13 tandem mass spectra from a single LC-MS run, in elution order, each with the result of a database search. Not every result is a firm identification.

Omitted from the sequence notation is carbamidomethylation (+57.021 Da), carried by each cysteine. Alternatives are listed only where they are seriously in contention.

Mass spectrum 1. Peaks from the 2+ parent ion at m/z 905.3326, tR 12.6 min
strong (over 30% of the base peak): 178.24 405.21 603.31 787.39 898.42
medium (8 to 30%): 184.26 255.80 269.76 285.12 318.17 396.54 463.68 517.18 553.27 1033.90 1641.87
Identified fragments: 318.17: y4, 405.21: y5 +S, 603.31: y7 +PT, 787.39: y9 +PS, 898.42: y10-17, 285.12: b3-98
Candidate: S(+79.97)QSS(+79.97)DTEQPSPTSGGGK
Conf.: very low
Alternative assignments: SQS(+79.97)S(+79.97)DTEQPSPTSGGGK [very low]; S(+79.97)QSSDT(+79.97)EQPSPTSGGGK [very low]; SQS(+79.97)SDT(+79.97)EQPSPTSGGGK [very low]
The fragments leave the site open.

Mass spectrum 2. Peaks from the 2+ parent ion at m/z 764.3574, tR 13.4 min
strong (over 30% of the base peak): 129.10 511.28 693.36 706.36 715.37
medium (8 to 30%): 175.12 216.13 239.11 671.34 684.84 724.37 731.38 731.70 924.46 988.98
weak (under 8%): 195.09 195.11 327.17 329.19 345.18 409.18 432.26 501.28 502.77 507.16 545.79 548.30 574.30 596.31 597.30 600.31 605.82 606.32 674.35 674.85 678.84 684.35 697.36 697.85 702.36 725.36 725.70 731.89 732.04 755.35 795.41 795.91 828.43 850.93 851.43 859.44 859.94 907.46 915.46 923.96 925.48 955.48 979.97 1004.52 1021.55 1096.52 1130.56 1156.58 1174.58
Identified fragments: 175.12: y1 +R, 329.19: y3 +PG, 600.31: y6 +PSS, 671.34: y7 +A, 1021.55: y10 +PPR, 511.28: y10(2+), 239.11: b2 +TH, 507.16: b4 +TS(+79.97), 1004.52: y10-17, 502.77: y10-17(2+), 545.79: y11-98(2+), 596.31: y12-98(2+), 409.18: b4-98, 715.37: precursor-98(2+), 755.35: precursor-18(2+)
Candidate: THTS(+79.97)PPRAPSSPGR
Conf.: very high
Error: +0.7 ppm; Protein: Hepatic and glial cell adhesion molecule (Hepacam, Q640R3); Position in protein: 376-389

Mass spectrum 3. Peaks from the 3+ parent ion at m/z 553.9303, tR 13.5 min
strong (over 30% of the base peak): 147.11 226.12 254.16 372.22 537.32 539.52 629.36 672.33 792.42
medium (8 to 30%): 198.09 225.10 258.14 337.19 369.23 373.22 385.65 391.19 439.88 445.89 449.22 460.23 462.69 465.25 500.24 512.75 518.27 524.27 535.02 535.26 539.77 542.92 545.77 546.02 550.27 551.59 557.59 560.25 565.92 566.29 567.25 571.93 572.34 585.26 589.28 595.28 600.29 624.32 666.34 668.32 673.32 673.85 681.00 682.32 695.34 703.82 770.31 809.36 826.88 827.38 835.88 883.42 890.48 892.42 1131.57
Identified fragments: 369.23: y3 +PPR, 537.32: y5 +PA, 890.48: y9, 703.82: y13(2+), 254.16: b2 +RP, 770.31: b6, 385.65: b6(2+), 462.69: b8(2+) +PG, 672.33: b6-98, 449.22: b9-98(2+)
Candidate: RPHS(+79.97)PDPGAQPAPPR
Conf.: high
Error: +0.7 ppm; Protein: Selenoprotein N (Selenon, D3Z2R5); Position in protein: 10-24

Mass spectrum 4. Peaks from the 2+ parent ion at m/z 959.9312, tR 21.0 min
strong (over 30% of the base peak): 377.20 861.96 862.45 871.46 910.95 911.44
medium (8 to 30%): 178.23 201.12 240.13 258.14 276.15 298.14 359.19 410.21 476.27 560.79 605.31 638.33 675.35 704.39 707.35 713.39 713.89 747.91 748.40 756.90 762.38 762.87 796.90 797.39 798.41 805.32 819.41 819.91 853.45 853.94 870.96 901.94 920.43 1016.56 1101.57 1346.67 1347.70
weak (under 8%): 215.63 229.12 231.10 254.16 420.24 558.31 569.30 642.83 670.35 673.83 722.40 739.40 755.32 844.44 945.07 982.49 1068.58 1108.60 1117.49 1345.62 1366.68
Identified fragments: 276.15: y2 +EK, 377.20: y3 +T, 476.27: y4 +V, 605.31: y5 +E, 704.39: y6 +V, 1016.56: y9 +PSK, 762.38: y13(2+), 229.12: b2 +LD, 258.14: y2-18, 359.19: y3-18, 713.39: y13-98(2+), 298.14: b3-98, 638.33: b6-98, 805.32: b7-98, 1345.62: b12-98, 201.12: a2, 910.95: precursor-98(2+), 911.44: precursor-98(2+) M+1
Candidate: LDS(+79.97)PSRS(+79.97)PSKVEVTEK
Conf.: high
Error: -0.4 ppm; Protein: Phospholipid transfer protein C2CD2L (C2cd2l, Q80X80); Position in protein: 462-477

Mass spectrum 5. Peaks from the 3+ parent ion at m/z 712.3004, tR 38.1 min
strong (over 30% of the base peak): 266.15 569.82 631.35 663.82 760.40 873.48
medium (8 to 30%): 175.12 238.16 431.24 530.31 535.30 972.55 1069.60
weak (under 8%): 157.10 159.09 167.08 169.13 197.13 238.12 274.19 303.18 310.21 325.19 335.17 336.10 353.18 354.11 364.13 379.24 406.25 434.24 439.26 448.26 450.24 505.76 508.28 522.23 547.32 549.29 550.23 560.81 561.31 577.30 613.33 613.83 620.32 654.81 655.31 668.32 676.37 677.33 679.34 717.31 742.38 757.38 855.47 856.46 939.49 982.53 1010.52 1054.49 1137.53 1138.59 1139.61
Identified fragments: 175.12: y1 +R, 159.09: immonium W
Candidate: WGQT(+79.97)LPTTSS(+79.97)TDEGNPKR
Conf.: very low
Alternative assignments: WGQT(+79.97)LPTTS(+79.97)STDEGNPKR [very low]; WGQT(+79.97)LPTTSST(+79.97)DEGNPKR [very low]; WGQT(+79.97)LPTT(+79.97)SSTDEGNPKR [very low]
The fragments leave the site open.

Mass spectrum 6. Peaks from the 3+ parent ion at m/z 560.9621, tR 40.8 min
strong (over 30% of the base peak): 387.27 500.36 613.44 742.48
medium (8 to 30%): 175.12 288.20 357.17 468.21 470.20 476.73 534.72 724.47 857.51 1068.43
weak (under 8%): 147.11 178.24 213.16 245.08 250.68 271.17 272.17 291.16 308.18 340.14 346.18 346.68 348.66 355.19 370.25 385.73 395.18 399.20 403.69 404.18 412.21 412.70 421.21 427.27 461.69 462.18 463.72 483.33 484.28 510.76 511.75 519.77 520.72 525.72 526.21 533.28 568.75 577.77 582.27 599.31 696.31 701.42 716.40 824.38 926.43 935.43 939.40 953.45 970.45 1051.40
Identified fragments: 175.12: y1 +R, 288.20: y2 +I, 387.27: y3 +V, 500.36: y4 +L, 250.68: y4(2+), 613.44: y5 +I, 742.48: y6 +E, 857.51: y7 +D, 582.27: b5, 696.31: b6 +N, 348.66: b6(2+), 470.20: b8(2+) +QD, 1068.43: b9 +E, 534.72: b9(2+), 271.17: y2-17, 370.25: y3-17, 483.33: y4-17, 724.47: y6-18, 427.27: b4-98, 484.28: b5-98, 340.14: b6-17(2+), 421.21: b8-98(2+), 461.69: b8-17(2+), 970.45: b9-98, 1051.40: b9-17, 525.72: b9-18(2+), 526.21: b9-17(2+), 213.16: internal-LV, 245.08: internal-DE
Candidate: KKTS(+79.97)GNQDEILVIR
Conf.: low
Alternative assignments: KKT(+79.97)SGNQDEILVIR [low]
The fragments leave the site open.
Protein: Dynamin-1 (Dnm1, P39053); Position in protein: 509-522

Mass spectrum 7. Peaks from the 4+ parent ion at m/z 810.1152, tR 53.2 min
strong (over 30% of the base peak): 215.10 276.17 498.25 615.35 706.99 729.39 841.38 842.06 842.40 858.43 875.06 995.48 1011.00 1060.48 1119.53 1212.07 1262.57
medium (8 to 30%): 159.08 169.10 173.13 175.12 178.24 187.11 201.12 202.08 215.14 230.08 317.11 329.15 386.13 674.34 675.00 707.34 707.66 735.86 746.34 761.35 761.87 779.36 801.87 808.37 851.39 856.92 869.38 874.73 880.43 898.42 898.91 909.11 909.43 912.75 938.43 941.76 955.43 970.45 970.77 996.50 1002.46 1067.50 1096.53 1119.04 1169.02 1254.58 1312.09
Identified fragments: 175.12: y1 +R, 276.17: y2 +T, 615.35: y5 +PLE, 729.39: y6 +N, 858.43: y7 +E, 995.48: y8 +H, 498.25: y8(2+), 1096.53: y9 +T, 706.99: y17(3+), 874.73: y22(3+), 215.10: b2 +VD, 329.15: b3 +N, 938.43: y15-18(2+), 1002.46: y16-18(2+), 1011.00: y17-98(2+), 1119.04: y19-98(2+), 1212.07: y21-98(2+), 1262.57: y22-98(2+), 187.11: a2, 159.08: internal-TG, 173.13: internal-SL-28, 201.12: internal-SL, 202.08: internal-NS, 215.14: internal-LT, 230.08: internal-DN, 317.11: internal-DNS, 875.06: y22(3+) M+1, 1119.53: y19-98(2+) M+1
Candidate: VDNSSLTGESEPQTRS(+79.97)PEFTHENPLETR
Conf.: low
Alternative assignments: VDNSSLTGESEPQT(+79.97)RSPEFTHENPLETR [low]; VDNSSLTGES(+79.97)EPQTRSPEFTHENPLETR [very low]
The fragments leave the site open.
Protein: Sodium/potassium-transporting ATPase subunit alpha-2 (Atp1a2, Q6PIE5); Position in protein: 211-238

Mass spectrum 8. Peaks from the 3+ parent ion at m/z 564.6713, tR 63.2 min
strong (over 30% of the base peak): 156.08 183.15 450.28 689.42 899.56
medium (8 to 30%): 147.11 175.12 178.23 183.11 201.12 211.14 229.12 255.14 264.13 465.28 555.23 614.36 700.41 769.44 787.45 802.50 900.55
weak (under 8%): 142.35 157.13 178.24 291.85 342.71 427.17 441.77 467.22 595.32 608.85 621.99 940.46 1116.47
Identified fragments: 156.08: y1 +H, 255.14: y2 +V, 465.28: y4 +PL, 700.41: b6, 787.45: b7 +S, 614.36: b11(2+), 769.44: b7-18, 441.77: b8-18(2+)
Candidate: MRSVLISLKQAPLVH
Conf.: high
Error: +0.3 ppm; Protein: Clathrin light chain A (Clta, O08585); Position in protein: 221-235

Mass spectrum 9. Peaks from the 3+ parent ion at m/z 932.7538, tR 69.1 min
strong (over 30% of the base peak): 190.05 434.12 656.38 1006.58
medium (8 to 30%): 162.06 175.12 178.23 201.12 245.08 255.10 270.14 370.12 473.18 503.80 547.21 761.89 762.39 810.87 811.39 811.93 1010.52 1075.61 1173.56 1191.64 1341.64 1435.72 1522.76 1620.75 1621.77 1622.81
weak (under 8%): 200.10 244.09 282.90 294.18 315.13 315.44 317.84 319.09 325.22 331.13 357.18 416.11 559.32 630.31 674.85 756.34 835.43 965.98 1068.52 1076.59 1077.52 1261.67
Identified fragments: 294.18: y2 +FK, 559.32: y5 +PPA, 656.38: y6 +P, 1006.58: y9 +PPR, 503.80: y9(2+), 1173.56: y10 +S(+79.97), 1620.75: y15, 810.87: y15(2+), 190.05: b1 +(+42.01)-M(+15.99), 319.09: b2 +E, 434.12: b3 +D, 547.21: b4 +I, 1075.61: y10-98, 1261.67: y12-98, 1341.64: y12-18, 674.85: y13-98(2+), 1435.72: y14-98, 1522.76: y15-98, 761.89: y15-98(2+), 255.10: b2-64, 370.12: b3-64, 416.11: b3-18, 162.06: a1, 201.12: internal-SL, 244.09: internal-DQ, 245.08: internal-ED, 331.13: internal-DQS, 473.18: internal-EDID, 762.39: y15-98(2+) M+1
Candidate: (+42.01)-M(+15.99)EDIDQSSLVSSSADS(+79.97)PPRPPPAFK
Conf.: very high
Error: +1.2 ppm; Protein: Reticulon-4 (Rtn4, Q99P72); Position in protein: 1-25

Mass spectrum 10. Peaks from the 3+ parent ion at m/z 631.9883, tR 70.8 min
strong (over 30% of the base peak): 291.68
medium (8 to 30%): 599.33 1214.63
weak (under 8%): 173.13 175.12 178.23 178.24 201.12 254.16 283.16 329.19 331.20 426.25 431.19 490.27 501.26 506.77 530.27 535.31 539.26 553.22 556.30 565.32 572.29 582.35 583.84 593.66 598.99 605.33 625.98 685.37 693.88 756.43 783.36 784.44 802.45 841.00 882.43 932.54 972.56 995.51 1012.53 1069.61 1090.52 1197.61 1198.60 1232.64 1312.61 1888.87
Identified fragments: 175.12: y1 +R, 329.19: y3 +PG, 582.35: y5 +PR, 291.68: y5(2+), 1012.53: y9, 506.77: y9(2+), 556.30: y10(2+) +V, 783.36: b6, 882.43: b7 +V, 1312.61: b11, 565.32: y5-17, 283.16: y5-17(2+), 995.51: y9-17, 501.26: b4-98, 572.29: b5-98, 685.37: b6-98, 784.44: b7-98, 1214.63: b11-98, 599.33: precursor-98(3+), 625.98: precursor-18(3+), 254.16: internal-PR, 431.19: internal-PAFD
Candidate: RQFS(+79.97)ALVPAFDPRPGR
Conf.: high
Error: +1.1 ppm; Protein: E3 ubiquitin-protein ligase HECTD1 (Hectd1, Q69ZR2); Position in protein: 1774-1789

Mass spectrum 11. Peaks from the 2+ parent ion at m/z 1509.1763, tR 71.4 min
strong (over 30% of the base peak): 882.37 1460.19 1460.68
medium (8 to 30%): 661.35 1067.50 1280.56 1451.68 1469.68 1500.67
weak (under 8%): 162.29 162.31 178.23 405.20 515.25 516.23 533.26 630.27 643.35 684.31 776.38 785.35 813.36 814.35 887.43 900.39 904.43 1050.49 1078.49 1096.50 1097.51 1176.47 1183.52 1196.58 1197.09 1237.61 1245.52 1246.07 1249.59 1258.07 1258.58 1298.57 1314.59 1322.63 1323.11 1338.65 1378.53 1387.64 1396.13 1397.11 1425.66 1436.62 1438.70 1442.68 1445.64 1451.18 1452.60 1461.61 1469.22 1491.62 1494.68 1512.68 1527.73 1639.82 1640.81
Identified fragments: 405.20: y3 +EEK, 533.26: y4 +Q, 661.35: y5 +K, 776.38: y6 +D, 904.43: y7 +Q, 1067.50: y8 +Y, 1237.61: y10 +GL, 1338.65: y11 +T, 1639.82: y14 +LTS, 684.31: b6, 813.36: b7 +E, 1176.47: b10 +S(+79.97)PV, 1378.53: b12 +SD, 1491.62: b13 +L, 515.25: y4-18, 516.23: y4-17, 643.35: y5-18, 1196.58: y21-98(2+), 882.37: b8-98, 1078.49: b10-98, 1280.56: b12-98, 1494.68: b14-98, 1258.07: b23-98(2+), 1298.57: b23-17(2+), 1322.63: b24-98(2+), 1460.19: precursor-98(2+), 1500.67: precursor-17(2+), 1197.09: y21-98(2+) M+1, 1258.58: b23-98(2+) M+1, 1460.68: precursor-98(2+) M+1, 1640.81: y14 M+1
Candidate: (-17.03)-QGFPDRES(+79.97)PVSDLTSTGLYQDKQEEK
Conf.: moderate
Alternative assignments: (-17.03)-QGFPDRESPVS(+79.97)DLTSTGLYQDKQEEK [very low]
The fragments leave the site open.
Protein: Microtubule-associated protein 1B (Map1b, P14873); Position in protein: 1431-1456

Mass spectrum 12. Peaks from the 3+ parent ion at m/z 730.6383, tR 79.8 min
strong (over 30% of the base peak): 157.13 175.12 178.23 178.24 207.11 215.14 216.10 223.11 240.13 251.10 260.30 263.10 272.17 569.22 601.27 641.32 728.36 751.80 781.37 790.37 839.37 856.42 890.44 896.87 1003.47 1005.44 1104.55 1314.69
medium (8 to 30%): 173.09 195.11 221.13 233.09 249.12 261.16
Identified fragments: 175.12: y1 +R, 272.17: y2 +P, 839.37: y14(2+), 896.87: y15(2+) +D, 251.10: b2 +YS, 641.32: y5-98, 728.36: y6-98, 856.42: y7-98, 1003.47: y8-98, 790.37: y14-98(2+), 233.09: b2-18, 223.11: a2, 216.10: internal-QS, 263.10: internal-FD
Candidate: YSFDGDYGALFQSHS(+79.97)YPR
Conf.: high
Alternative assignments: YSFDGDYGALFQS(+79.97)HSYPR [very low]
The fragments leave the site open.
Error: +1.8 ppm; Protein: Leucine-rich repeat and fibronectin type III domain-containing protein 1 (Lrfn1, Q2WF71); Position in protein: 699-716

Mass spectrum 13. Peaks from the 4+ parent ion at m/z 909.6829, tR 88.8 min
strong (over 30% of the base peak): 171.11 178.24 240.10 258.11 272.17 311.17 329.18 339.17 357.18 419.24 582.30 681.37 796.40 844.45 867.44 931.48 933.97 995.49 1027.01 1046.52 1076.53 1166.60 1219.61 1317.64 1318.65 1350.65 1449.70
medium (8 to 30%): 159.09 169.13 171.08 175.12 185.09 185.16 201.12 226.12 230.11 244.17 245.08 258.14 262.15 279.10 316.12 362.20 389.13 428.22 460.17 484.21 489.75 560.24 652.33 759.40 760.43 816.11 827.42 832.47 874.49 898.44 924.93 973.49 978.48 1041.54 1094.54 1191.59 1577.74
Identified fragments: 175.12: y1 +R, 272.17: y2 +P, 419.24: y3 +F, 582.30: y4 +Y, 681.37: y5 +V, 796.40: y6 +D, 867.44: y7 +A, 995.49: y8 +Q, 171.08: b2 +(+42.01)-AG, 258.11: b3 +S, 357.18: b4 +V, 1027.01: y19-98(2+), 240.10: b3-18, 339.17: b4-18, 230.11: a3, 329.18: a4, 171.11: internal-VA, 201.12: internal-SL, 258.14: internal-SVA, 389.13: internal-ADSD
Candidate: (+42.01)-AGSVADSDAVVKLDDGHLNNSLGS(+79.97)PVQADVYFPR
Conf.: low
Alternative assignments: (+42.01)-AGSVADS(+79.97)DAVVKLDDGHLNNSLGSPVQADVYFPR [very low]; (+42.01)-AGSVADSDAVVKLDDGHLNNS(+79.97)LGSPVQADVYFPR [very low]
The fragments leave the site open.
Protein: Galectin-related protein (Lgalsl, Q8VED9); Position in protein: 2-35

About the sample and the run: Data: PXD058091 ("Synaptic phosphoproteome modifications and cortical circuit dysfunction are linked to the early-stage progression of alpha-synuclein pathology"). Derived from Mus musculus. Sample conditions: strain: C57; material: sensorimotor cortex homogenate; treatment: alpha-synuclein preformed fibrils; time: 3 months post-injection; extract: phosphopeptide enrichment (PolyMAC). Cleavage enzyme: trypsin. How were the spectra acquired? On Orbitrap Fusion Lumos, using HCD.